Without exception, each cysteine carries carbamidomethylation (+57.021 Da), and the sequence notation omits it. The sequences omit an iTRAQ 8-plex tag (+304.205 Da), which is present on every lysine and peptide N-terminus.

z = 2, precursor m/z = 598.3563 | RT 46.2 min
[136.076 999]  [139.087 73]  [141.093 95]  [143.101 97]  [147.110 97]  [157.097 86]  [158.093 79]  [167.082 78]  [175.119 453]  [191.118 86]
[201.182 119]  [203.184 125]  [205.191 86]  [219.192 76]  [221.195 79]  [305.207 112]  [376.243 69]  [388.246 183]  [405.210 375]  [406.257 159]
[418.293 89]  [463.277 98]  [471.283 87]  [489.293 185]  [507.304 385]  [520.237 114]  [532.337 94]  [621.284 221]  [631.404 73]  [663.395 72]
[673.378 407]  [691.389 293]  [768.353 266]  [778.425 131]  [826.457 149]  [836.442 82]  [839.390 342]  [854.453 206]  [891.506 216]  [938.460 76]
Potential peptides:
- INVLYNR | 85%
PTMs: only the fixed ones | Chemical formula: C47[13C]7H90N15[15N]O14 | Calculated monoisotopic mass: 1194.7028 Da | Precursor error: -3.9 ppm | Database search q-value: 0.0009 | Protein match: Troponin T, slow skeletal muscle (TNNT1, Q75ZZ6) | Protein positions: 235-241 | Species: Sus scrofa | Measured neutral mass: 1194.698 Da | Termini: one end was not made by the enzyme | Order taken from the database: L4-N6
Fragment assignments:
ion	m/z
Y immonium	136.08
y1-NH3	158.09
y1	175.12
b1	418.29
b2	532.34
b3	631.40
y6	778.43

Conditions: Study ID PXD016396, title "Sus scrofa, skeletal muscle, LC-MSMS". Sample source (organism): Sus scrofa domesticus. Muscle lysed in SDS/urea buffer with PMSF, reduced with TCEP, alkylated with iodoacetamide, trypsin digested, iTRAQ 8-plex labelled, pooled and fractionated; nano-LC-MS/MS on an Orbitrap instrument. Conditions of this sample: run type: fraction series; strain: Duroc x Landrace x Large White crossbred; material: longissimus dorsi skeletal muscle; multiplexed diets: control (1.31% lysine), lysine deficiency (0.83% lysine), lysine rescue, pooled reference; fraction: 12. Protease: trypsin. Fragmentation: HCD; instrument: Orbitrap Fusion.